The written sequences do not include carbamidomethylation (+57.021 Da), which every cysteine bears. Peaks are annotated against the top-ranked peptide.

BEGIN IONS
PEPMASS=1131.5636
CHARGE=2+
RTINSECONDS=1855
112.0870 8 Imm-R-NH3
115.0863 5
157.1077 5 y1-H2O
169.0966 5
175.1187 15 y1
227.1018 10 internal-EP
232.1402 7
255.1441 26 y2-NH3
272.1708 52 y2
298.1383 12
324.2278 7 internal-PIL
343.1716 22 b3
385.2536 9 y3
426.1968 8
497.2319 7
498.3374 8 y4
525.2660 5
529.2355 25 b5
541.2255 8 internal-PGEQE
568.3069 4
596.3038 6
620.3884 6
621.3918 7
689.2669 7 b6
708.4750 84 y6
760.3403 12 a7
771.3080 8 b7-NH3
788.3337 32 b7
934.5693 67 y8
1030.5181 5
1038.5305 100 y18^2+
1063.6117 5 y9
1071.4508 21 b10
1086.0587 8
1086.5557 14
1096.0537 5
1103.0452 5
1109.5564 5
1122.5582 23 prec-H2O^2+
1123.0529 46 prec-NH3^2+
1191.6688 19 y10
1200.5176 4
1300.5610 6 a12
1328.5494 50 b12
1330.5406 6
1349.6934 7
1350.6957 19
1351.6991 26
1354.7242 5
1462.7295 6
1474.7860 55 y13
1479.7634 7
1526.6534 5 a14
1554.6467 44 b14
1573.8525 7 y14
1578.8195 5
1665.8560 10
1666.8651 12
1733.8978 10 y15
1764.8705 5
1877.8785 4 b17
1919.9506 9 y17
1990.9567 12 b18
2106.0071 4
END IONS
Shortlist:
1. ADRGECVPGEQEPEPILIPR: 99%
Elemental formula: C96H156N28O33S
Monoisotopic mass: 2261.1110 Da
Precursor mass error: +0.7 ppm
Organism: Homo sapiens
Likely also present: APEAQVSVQPNFQQDKFLGR, 2+, precursor 1130.08. Ions: b2 (169.0966), y2 (232.1402), b3 (298.1383), b5 (497.2319), b6 (596.3038), y5 (620.3884), y11 (1349.6934)

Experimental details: The sample under study is from Homo sapiens. Fragmentation: HCD.